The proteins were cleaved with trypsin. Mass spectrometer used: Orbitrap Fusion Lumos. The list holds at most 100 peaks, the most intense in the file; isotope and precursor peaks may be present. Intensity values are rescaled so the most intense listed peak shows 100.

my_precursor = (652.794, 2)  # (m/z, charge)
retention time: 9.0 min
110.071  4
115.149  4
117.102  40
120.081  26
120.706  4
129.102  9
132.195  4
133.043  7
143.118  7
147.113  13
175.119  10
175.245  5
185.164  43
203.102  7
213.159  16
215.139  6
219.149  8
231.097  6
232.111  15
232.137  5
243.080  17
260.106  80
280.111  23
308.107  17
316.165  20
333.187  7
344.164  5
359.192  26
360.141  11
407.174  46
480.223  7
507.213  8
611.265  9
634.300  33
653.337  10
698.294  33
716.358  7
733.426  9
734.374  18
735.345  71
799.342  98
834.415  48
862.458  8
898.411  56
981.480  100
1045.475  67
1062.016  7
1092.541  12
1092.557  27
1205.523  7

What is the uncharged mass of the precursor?
1303.573 Da, from (m/z − 1.00728) × 2.

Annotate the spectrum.
981.480 [y9-CH4SO], 799.342 [y7], 260.106 [b2], 735.345 [y7-CH4SO], 1045.475 [y9], 898.411 [y8], 834.415 [y8-CH4SO], 407.174 [b3], 698.294 [y6], 634.300 [y6-CH4SO], 120.081 [imm(F)], 280.111 [internal C[+57.0215]F-CO], 316.165 [y3-NH3], 308.107 [internal C[+57.0215]F], 232.111 [a2], 175.119 [y1], 611.265 [y5], 333.187 [y3], 133.043 [imm(C(cam))], 480.223 [y4], 232.137 [y2]

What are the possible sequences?
VC[+57.0215]FVTSMM[+15.9949]TGR (strong, 90%); or VC[+57.0215]FVTSM[+15.9949]MTGR (very weak, 5%)

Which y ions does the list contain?
y1, y2, y3, y4, y5, y6, y7, y8 and y9.

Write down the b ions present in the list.
b2 and b3.

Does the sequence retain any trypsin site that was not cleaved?
No.

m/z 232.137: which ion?
The ion at m/z 232.137 is y2, corresponding to the last 2 residues (GR), charge 1+.